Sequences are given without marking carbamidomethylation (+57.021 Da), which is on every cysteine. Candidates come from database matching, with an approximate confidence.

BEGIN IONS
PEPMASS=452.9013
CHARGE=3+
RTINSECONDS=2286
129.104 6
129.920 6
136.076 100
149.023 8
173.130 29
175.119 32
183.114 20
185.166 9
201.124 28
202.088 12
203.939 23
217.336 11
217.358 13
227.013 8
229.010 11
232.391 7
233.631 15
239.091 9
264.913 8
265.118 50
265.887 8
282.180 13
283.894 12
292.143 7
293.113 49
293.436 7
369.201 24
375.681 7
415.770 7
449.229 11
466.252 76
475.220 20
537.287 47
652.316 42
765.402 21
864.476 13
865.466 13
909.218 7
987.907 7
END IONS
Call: YEVTVIDAPGHR (99%)
Mods: none; Chemical formula: C60H93N17O19; Calculated monoisotopic mass: 1355.6834 Da; Error: -1.0 ppm; Share of listed intensity explained: 73%; Cleavages seen: 8 of 11; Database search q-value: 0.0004; Protein match: Elongation factor 1-alpha (TEF1, A0A229Y823); Protein positions: 86-97; Taxon: Aspergillus fumigatus
Peak assignments:
  136.08 Imm-Y
  466.25 y_4
  265.12 a_2
  293.11 b_2
  537.29 y_5
  652.32 y_6
  175.12 y_1
  173.13 internal VT-CO
  201.12 internal VT
  369.20 y_3
  765.40 y_7
  183.11 internal VT-H2O
  475.22 b_4-H2O
  233.63 y_4++
  864.48 y_8
  449.23 y_4-NH3
  292.14 internal PGH

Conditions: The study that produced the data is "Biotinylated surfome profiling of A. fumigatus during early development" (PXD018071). Origin (species): Aspergillus fumigatus CEA10. The digest was prepared with trypsin. The instrument was Q Exactive HF.